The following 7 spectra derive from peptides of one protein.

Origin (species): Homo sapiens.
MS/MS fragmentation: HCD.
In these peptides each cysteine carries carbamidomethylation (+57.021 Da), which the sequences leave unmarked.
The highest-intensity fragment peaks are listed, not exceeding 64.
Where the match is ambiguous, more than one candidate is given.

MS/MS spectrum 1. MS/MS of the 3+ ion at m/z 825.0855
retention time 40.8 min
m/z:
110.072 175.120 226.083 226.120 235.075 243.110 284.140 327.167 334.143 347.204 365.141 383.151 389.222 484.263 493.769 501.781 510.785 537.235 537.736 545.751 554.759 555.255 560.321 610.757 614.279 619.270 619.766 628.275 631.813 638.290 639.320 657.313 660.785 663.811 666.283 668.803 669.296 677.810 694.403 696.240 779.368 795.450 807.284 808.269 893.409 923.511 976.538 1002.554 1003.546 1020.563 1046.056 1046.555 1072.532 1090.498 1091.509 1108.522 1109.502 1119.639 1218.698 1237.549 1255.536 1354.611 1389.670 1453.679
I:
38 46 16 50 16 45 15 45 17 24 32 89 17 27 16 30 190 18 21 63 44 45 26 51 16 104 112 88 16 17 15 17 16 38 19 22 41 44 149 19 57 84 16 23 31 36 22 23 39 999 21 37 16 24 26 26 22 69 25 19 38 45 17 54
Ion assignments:
175.120 → y1 +R
347.204 → y3 +TA
484.263 → y4 +H
694.403 → y6 +PL
795.450 → y7 +T
923.511 → y8 +Q
1020.563 → y9 +P
510.785 → y9++
1119.639 → y10 +V
560.321 → y10++
1218.698 → y11 +V
1046.056 → y18++
383.151 → b3 +MNH
666.283 → b5 +PW
779.368 → b6 +I
893.409 → b7 +N
554.759 → b9++ +QS
1255.536 → b10 +M[+15.9949]
628.275 → b10++
1354.611 → b11 +V
677.810 → b11++
1453.679 → b12 +V
389.222 → y7-H2O++
1002.554 → y9-H2O
1003.546 → y9-NH3
501.781 → y9-H2O++
365.141 → b3-H2O
1090.498 → b9-H2O
545.751 → b9-H2O++
619.270 → b10-H2O++
619.766 → b10-NH3++
668.803 → b11-H2O++
669.296 → b11-NH3++
638.290 → a5
226.120 → internal PQ
235.075 → internal SM[+15.9949]
243.110 → internal NQ
284.140 → internal PW
327.167 → internal PQT
334.143 → internal SM[+15.9949]V
110.072 → immonium H
555.255 → b9++ iso1
1046.555 → y18++ iso1
1091.509 → b9-H2O iso1
Ranked matches:
  MNHPWINQSM[+15.9949]VVPQTPLHTAR | 99%

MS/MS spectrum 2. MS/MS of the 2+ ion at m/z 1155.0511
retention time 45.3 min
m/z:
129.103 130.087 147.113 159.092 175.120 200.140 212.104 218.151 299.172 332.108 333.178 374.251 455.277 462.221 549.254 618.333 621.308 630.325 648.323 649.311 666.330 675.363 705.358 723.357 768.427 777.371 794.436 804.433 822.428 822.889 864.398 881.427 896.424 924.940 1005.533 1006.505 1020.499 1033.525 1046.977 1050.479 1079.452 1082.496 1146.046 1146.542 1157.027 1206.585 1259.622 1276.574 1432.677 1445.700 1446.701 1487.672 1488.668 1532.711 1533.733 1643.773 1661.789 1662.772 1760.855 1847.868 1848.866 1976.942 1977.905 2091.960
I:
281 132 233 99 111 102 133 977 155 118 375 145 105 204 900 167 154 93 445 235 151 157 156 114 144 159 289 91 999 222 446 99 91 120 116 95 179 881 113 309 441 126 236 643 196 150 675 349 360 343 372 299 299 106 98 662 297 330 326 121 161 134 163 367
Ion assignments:
147.113 → y1 +K
218.151 → y2 +A
333.178 → y3 +D
462.221 → y4 +E
549.254 → y5 +S
648.323 → y6 +V
777.371 → y7 +E
864.398 → y8 +S
1050.479 → y9 +W
1276.574 → y11 +PE
1487.672 → y13 +PN
455.277 → b4
618.333 → b5 +Y
675.363 → b6 +G
822.428 → b7 +F
1033.525 → b9 +PN
1259.622 → b11 +PE
1445.700 → b12 +W
723.357 → b12++
1661.789 → b14 +SE
1760.855 → b15 +V
1847.868 → b16 +S
2091.960 → b18 +ED
129.103 → y1-H2O
130.087 → y1-NH3
200.140 → y2-H2O
621.308 → b11-H2O++
1643.773 → b14-H2O
794.436 → a7
1005.533 → a9
1146.046 → precursor-H2O++
1146.542 → precursor-NH3++
212.104 → internal PN
299.172 → internal LGQ
332.108 → internal SED
159.092 → immonium W
1446.701 → b12 iso1
1488.668 → y13 iso1
1848.866 → b16 iso1
Ranked matches:
  RLGQYGFPNPEWSEVSEDAK | 99%

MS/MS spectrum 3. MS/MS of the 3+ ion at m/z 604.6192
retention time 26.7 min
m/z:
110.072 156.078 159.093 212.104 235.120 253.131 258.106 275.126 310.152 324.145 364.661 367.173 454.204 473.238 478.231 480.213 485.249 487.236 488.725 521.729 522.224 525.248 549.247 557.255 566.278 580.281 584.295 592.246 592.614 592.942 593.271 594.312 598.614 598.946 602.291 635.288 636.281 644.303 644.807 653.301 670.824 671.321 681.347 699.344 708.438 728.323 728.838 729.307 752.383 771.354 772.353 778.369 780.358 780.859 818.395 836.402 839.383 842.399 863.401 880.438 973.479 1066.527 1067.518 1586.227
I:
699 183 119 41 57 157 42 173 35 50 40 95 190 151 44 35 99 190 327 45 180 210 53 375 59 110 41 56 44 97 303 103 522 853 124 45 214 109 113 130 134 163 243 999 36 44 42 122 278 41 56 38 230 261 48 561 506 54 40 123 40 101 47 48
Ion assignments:
156.078 → y1 +H
253.131 → y2 +P
310.152 → y3 +G
367.173 → y4 +G
454.204 → y5 +S
525.248 → y6 +A
653.301 → y7 +Q
839.383 → y8 +W
488.725 → y9++ +H
557.255 → y10++ +H
485.249 → b4
699.344 → b6 +VD
836.402 → b7 +H
487.236 → b8++ +H
580.281 → b9++ +W
644.303 → b10++ +Q
780.358 → b14++
235.120 → y2-H2O
635.288 → y7-H2O
636.281 → y7-NH3
480.213 → y9-NH3++
818.395 → b7-H2O
478.231 → b8-H2O++
670.824 → b11-H2O++
671.321 → b11-NH3++
771.354 → b14-H2O++
598.614 → precursor-H2O+++
598.946 → precursor-NH3+++
212.104 → internal GGP
275.126 → internal HH
324.145 → internal HW
110.072 → immonium H
159.093 → immonium W
644.807 → b10++ iso1
780.859 → b14++ iso1
Ranked matches:
  ARQEVDHHWQASGGPH | 99%

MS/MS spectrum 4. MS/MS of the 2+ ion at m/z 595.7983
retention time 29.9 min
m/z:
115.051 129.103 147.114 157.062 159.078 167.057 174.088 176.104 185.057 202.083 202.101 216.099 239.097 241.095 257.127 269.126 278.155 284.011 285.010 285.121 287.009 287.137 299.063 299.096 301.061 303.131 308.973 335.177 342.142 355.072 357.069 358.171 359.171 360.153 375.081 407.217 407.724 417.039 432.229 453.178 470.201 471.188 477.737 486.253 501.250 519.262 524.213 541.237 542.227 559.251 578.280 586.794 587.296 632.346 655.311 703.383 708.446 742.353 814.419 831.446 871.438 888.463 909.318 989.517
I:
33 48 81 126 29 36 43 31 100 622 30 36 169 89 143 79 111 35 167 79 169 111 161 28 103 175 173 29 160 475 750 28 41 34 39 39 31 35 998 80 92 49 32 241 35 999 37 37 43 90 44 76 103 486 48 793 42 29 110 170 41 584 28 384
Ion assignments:
147.114 → y1 +K
278.155 → y2 +M
335.177 → y3 +G
432.229 → y4 +P
519.262 → y5 +S
632.346 → y6 +I
703.383 → y7 +A
831.446 → y8 +Q
888.463 → y9 +G
989.517 → y10 +T
202.083 → b2 +SN
303.131 → b3 +T
360.153 → b4 +G
559.251 → b6 +QA
129.103 → y1-H2O
501.250 → y5-H2O
814.419 → y8-NH3
407.217 → y8-H2O++
871.438 → y9-NH3
486.253 → y10-H2O++
185.057 → b2-NH3
285.121 → b3-H2O
342.142 → b4-H2O
470.201 → b5-H2O
471.188 → b5-NH3
541.237 → b6-H2O
542.227 → b6-NH3
655.311 → b7-NH3
174.088 → a2
586.794 → precursor-H2O++
159.078 → internal TG
216.099 → internal NT
257.127 → internal GQA
269.126 → internal TGQ-H2O
287.137 → internal TGQ
358.171 → internal TGQA
587.296 → precursor-H2O++ iso1
Ranked matches:
  SNTGQAISPGMK | 99%

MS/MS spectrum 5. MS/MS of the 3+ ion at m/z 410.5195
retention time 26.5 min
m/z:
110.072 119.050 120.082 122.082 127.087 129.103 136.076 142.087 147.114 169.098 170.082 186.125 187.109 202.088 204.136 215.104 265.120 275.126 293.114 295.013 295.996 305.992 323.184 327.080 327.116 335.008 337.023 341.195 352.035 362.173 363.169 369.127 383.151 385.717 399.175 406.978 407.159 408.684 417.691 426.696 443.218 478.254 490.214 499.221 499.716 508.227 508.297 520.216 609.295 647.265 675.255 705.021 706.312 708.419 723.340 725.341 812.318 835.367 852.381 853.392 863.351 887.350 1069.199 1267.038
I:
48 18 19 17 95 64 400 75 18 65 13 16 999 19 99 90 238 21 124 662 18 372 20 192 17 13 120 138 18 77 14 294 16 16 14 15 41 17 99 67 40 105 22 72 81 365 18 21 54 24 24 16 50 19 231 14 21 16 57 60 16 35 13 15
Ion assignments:
147.114 → y1 +K
204.136 → y2 +G
341.195 → y3 +H
478.254 → y4 +H
609.295 → y5 +M
723.340 → y6 +N
362.173 → y6++
852.381 → y7 +E
426.696 → y7++
508.227 → y8++ +Y
215.104 → b2 +DV
129.103 → y1-H2O
186.125 → y2-H2O
323.184 → y3-H2O
706.312 → y6-NH3
417.691 → y7-H2O++
499.221 → y8-H2O++
499.716 → y8-NH3++
187.109 → a2
265.120 → internal YE-CO
275.126 → internal HH
293.114 → internal YE
383.151 → internal NMH
407.159 → internal YEN
110.072 → immonium H
136.076 → immonium Y
Ranked matches:
  DVYENMHHGK | 99%

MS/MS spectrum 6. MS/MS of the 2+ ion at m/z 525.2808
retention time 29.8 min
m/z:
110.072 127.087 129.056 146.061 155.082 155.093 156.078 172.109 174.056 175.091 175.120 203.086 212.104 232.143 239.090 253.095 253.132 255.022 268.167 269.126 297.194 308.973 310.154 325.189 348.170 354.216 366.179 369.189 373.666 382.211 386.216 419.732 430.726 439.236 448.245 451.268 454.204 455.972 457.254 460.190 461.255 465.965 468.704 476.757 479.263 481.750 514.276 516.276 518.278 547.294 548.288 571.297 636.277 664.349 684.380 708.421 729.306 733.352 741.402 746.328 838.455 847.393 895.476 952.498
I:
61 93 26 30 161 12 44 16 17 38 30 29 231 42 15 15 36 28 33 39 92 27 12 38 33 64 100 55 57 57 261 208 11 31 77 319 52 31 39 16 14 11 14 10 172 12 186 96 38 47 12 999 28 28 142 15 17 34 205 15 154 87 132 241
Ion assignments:
175.120 → y1 +R
232.143 → y2 +G
386.216 → y4 +PG
457.254 → y5 +A
514.276 → y6 +G
571.297 → y7 +G
684.380 → y8 +L
741.402 → y9 +G
838.455 → y10 +P
419.732 → y10++
895.476 → y11 +G
448.245 → y11++
952.498 → y12 +G
476.757 → y12++
155.082 → b2 +PG
212.104 → b3 +G
366.179 → b5 +PG
479.263 → b6 +L
664.349 → b9 +GGA
369.189 → y4-NH3
348.170 → b5-H2O
461.255 → b6-H2O
518.278 → b7-H2O
127.087 → a2
451.268 → a6
516.276 → precursor-H2O++
268.167 → internal PGL
269.126 → internal GGPG
325.189 → internal GPGL
382.211 → internal PGLGG
Ranked matches:
  PGGPGLGGAPGGR | 99%

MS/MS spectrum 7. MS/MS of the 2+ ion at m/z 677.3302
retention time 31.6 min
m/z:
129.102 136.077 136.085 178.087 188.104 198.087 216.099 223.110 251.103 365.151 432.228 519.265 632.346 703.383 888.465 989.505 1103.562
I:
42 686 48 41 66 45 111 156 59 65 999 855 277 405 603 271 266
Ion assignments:
432.228 → y4
519.265 → y5 +S
632.346 → y6 +I
703.383 → y7 +A
888.465 → y9 +GQ
989.505 → y10 +T
1103.562 → y11 +N
251.103 → b2 +YS
365.151 → b3 +N
129.102 → y1-H2O
223.110 → a2
188.104 → internal NT-CO
198.087 → internal NT-H2O
216.099 → internal NT
136.077 → immonium Y
Ranked matches:
  YSNTGQAISPGMK | 99%

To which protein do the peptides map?
MAP kinase-activated protein kinase 3 (MAPKAPK3, Q16644).

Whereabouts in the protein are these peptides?
PGGPGLGGAPGGR (19-31), ARQEVDHHWQASGGPH (81-96), DVYENMHHGK (102-111), YSNTGQAISPGMK (243-255), SNTGQAISPGMK (244-255), RLGQYGFPNPEWSEVSEDAK (259-278), MNHPWINQSMVVPQTPLHTAR (299-319).

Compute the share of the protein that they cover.
Of the 382 residues in the protein, the peptides cover 93, or 24%.